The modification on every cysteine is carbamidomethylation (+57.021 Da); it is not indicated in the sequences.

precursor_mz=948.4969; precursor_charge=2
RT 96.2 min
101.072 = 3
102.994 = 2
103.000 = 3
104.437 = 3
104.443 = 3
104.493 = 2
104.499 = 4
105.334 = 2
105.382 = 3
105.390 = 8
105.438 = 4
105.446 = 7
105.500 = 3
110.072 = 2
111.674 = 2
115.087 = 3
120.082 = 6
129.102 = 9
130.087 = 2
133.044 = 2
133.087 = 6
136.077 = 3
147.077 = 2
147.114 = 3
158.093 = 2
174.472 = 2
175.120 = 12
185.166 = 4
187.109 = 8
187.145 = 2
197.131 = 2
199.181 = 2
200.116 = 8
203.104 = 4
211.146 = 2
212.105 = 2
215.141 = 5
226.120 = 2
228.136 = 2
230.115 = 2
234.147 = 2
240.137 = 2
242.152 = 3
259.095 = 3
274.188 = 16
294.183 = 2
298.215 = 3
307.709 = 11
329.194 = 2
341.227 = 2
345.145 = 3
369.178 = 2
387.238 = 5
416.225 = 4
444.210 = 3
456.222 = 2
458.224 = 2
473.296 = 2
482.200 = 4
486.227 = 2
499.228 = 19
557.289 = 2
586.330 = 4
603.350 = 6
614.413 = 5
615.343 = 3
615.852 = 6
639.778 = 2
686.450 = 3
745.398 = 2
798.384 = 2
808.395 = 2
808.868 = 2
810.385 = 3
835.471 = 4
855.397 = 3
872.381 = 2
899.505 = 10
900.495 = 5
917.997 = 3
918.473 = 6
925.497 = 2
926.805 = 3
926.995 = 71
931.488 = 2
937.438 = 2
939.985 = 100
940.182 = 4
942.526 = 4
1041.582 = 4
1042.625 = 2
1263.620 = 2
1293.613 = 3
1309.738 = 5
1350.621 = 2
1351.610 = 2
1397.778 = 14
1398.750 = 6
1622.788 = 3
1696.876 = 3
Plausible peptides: {"[Carbamyl]-RPSDGAVEVPLESIEVR": 0.40}
Precursor neutral mass: 1894.979 Da
Assignments: parent-NH3++ 939.985; b4 499.228; y2 274.188; y13 1397.778; y1 175.120; b1 200.116; y5 603.350; y5-NH3 586.330; y8 942.526; y9 1041.582; b4-NH3 482.200; b8 855.397; y16 1696.876; b15 1622.788; int GAV 228.136; y1-NH3 158.093; y8-NH3 925.497; b9-NH3 937.438

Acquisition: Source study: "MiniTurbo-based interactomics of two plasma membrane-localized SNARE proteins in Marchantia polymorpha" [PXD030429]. Source species: Marchantia polymorpha. Digestion was done with trypsin. Which instrument and fragmentation? Q Exactive and HCD.